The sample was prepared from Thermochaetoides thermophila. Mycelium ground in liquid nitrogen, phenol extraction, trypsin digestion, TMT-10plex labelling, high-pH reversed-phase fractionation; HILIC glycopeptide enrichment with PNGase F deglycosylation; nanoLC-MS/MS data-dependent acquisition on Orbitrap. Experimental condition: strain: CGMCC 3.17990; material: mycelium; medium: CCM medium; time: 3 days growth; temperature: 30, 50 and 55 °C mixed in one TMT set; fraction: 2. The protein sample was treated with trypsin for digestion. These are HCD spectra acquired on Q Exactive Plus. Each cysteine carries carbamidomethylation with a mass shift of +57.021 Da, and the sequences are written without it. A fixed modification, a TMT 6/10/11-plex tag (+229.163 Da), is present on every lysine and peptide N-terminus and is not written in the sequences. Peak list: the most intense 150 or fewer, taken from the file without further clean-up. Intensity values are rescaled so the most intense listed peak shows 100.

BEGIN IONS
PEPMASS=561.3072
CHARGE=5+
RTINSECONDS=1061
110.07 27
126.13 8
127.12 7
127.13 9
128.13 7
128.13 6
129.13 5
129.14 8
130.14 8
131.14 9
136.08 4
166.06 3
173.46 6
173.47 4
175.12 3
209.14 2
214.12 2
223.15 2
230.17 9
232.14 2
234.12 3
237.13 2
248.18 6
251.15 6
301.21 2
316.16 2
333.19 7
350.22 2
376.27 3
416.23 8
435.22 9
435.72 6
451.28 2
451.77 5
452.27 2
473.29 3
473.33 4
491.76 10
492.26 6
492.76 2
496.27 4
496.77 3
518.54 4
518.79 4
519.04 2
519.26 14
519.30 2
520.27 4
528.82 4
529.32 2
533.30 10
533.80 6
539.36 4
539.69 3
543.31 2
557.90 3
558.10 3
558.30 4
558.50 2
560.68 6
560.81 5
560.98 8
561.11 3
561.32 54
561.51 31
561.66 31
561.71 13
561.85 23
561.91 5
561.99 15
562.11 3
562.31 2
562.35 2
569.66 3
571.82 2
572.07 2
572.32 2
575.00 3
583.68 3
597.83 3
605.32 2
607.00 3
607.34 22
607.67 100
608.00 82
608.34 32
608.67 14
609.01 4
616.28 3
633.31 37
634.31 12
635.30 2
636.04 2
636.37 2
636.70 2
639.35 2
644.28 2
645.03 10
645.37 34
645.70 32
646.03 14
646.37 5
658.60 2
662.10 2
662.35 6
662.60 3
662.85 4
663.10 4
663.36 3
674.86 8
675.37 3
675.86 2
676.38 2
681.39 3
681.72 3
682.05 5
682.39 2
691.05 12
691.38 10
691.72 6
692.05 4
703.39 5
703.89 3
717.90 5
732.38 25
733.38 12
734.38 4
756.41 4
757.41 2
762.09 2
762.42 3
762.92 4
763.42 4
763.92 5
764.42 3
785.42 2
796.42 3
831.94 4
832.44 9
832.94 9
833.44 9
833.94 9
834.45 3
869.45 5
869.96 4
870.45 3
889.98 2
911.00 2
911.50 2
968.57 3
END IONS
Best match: AN[Deamidated]EKYPADKDIHVNWTGR
Confidence: 99%
Mods: deamidation on N2 | Elemental formula: C117[13C]12H199N30[15N]3O36 | Error: -2.6 ppm | Bonds covered: 14 of 17 | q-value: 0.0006 | Protein: 6-phosphogluconate dehydrogenase, decarboxylating (CTHT_0060270, G0SEZ8) | Residues: 500-517 | Organism: Chaetomium thermophilum
Ion assignments: 110.07: immonium H, 126.13: reporter ion, 127.12: reporter ion, 127.13: reporter ion, 128.13: reporter ion, 128.13: reporter ion, 129.13: reporter ion, 129.14: reporter ion, 130.14: reporter ion, 131.14: reporter ion, 136.08: immonium Y, 175.12: y1, 209.14: internal-HV-28, 214.12: internal-VN, 223.15: internal-IH-28, 230.17: cleaved tag, 232.14: y2, 237.13: internal-HV, 251.15: internal-IH, 301.21: b1, 316.16: y3-17, 333.19: y3, 350.22: internal-IHV, 416.23: b2, 435.22: y7(2+), 435.72: y7(2+)+i, 451.77: b4(2+), 452.27: b4(2+)+i, 473.29: internal-DK, 491.76: y8(2+), 492.26: y8(2+)+i, 492.76: y8(2+)+2i, 519.26: y4, 520.27: y4+i, 533.30: b5(2+), 533.80: b5(2+)+i, 557.90: precursor-17(5+), 558.10: precursor-17(5+)+i, 558.30: precursor-17(5+)+2i, 558.50: precursor-17(5+)+3i, 607.67: b10(3+), 608.00: b10(3+)+i, 608.34: b10(3+)+2i, 608.67: b10(3+)+3i, 616.28: y5-17, 633.31: y5, 634.31: y5+i, 645.37: b11(3+), 645.70: b11(3+)+i, 646.03: b11(3+)+2i, 646.37: b11(3+)+3i, 674.86: b8(2+), 675.37: b8(2+)+i, 675.86: b8(2+)+2i, 691.05: b12(3+), 691.38: b12(3+)+i, 691.72: b12(3+)+2i, 692.05: b12(3+)+3i, 732.38: y6, 733.38: y6+i, 734.38: y6+2i, 756.41: internal-PADKD, 757.41: internal-PADKD+i, 762.09: b14(3+), 762.42: b14(3+)+i, 785.42: y11(2+), 911.00: b10(2+), 911.50: b10(2+)+i